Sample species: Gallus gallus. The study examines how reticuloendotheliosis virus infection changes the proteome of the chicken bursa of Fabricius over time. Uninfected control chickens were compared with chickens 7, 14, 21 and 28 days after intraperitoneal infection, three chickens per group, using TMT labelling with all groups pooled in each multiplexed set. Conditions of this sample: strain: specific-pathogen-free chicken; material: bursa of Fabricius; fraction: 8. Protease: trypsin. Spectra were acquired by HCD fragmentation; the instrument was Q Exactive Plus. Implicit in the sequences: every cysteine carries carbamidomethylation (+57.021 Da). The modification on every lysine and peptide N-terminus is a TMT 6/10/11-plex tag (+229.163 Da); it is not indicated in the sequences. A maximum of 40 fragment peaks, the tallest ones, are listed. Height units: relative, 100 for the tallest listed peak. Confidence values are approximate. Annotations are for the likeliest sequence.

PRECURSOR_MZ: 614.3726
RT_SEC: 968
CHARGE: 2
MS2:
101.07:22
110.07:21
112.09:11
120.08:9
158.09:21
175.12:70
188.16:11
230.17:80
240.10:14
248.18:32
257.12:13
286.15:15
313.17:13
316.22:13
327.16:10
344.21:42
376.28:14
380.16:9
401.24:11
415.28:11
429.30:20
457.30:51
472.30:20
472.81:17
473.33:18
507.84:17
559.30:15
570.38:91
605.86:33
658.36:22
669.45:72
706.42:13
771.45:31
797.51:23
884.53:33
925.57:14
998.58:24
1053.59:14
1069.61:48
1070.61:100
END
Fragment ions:
- y(1), 175.12
- y(4), 559.30
- y(5), 658.36
- y(6), 771.45
- y(7), 884.53
- b(1), 344.21
- b(2), 457.30
- b(3), 570.38
- b(4), 669.45
- b(5), 797.51
- b(6), 925.57
- y(1)-NH3, 158.09
- y(2)-NH3, 286.15
- a(1), 316.22
- a(2), 429.30
- p-NH3++, 605.86
- int(QQ), 257.12
- immonium Q, 101.07
- immonium R-NH3, 112.09
- intact tag, 230.17
ID: NLLVQQQR
Probability: 0.99
Formula: C50[13C]4H95N16[15N]O15 | Calculated mass: 1226.7298 Da | Matched intensity: 62% | Bond coverage: 7 of 7 | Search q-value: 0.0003 | Source protein: Cyclin T1 (CCNT1, A0A8V0ZR75)